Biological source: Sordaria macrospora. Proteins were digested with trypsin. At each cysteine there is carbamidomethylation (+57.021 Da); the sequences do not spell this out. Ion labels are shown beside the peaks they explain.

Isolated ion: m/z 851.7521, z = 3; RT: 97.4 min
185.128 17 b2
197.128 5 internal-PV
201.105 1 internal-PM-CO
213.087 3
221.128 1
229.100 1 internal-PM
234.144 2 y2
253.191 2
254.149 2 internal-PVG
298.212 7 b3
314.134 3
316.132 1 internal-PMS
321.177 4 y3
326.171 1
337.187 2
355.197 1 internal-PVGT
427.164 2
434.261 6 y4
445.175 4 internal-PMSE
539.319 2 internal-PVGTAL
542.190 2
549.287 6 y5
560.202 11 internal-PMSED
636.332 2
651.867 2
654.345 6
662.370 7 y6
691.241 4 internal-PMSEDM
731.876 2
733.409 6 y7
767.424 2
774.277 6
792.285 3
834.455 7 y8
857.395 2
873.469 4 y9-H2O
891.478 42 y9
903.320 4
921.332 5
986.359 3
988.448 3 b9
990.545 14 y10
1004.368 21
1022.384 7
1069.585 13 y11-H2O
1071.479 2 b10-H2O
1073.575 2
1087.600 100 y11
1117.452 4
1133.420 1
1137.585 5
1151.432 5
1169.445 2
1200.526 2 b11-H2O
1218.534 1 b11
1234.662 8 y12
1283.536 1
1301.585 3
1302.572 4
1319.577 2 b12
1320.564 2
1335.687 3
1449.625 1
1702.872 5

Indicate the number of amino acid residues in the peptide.
Residue count: 24.

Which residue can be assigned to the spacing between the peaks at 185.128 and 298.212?
The two peaks differ by 113.084; this matches leucine or isoleucine (L/I), residue mass 113.084.

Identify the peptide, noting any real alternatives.
ALLPMSEDMTETFPVGTALDLSSK
Chance of being right: 0.99